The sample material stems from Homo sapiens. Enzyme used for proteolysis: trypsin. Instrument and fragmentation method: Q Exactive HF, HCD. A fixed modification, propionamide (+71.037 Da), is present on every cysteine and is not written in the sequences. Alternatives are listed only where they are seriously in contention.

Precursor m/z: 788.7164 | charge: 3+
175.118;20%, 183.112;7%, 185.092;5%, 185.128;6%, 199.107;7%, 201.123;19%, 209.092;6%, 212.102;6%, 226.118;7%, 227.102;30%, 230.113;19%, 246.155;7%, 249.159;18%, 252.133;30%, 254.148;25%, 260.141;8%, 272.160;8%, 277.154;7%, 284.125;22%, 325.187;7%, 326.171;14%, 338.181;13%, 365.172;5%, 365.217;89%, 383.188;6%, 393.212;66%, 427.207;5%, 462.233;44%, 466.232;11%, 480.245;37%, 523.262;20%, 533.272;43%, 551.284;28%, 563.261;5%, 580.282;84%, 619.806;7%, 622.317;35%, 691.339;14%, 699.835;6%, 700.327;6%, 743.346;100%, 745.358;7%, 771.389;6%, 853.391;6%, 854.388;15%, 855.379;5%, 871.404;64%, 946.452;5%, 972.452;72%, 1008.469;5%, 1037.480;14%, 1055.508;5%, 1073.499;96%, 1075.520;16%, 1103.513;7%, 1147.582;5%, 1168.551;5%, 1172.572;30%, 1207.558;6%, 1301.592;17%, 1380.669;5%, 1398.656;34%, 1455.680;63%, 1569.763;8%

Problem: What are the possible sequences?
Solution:
#1 [-17.0265]-QPALSAACLGPEVTTQYGGQYR | confident

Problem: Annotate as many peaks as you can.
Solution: {"175.118": "y1", "183.112": "int(LS-H2O)", "185.128": "int(AL)", "199.107": "int(PE-CO)", "201.123": "int(LS)", "209.092": "b2", "212.102": "int(TQ-H2O)", "227.102": "int(PE)", "230.113": "int(TQ)", "252.133": "a3", "254.148": "int(ALS-H2O)", "272.160": "int(ALS)", "284.125": "int(GPE)", "326.171": "int(PEV)", "338.181": "y2", "365.217": "a4", "393.212": "b4", "462.233": "b5-H2O", "480.245": "b5", "523.262": "y4", "533.272": "b6-H2O", "551.284": "b6", "563.261": "y5-NH3", "580.282": "y5", "622.317": "b7", "699.835": "y12^2", "743.346": "y6", "871.404": "y7", "972.452": "y8", "1073.499": "y9", "1172.572": "y10", "1398.656": "y12", "1455.680": "y13"}

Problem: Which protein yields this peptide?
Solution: Acylamino-acid-releasing enzyme (APEH, P13798), residues 23 to 44.

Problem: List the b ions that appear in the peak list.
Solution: b2, b4, b5, b6 and b7.

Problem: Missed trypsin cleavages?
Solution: No site was missed.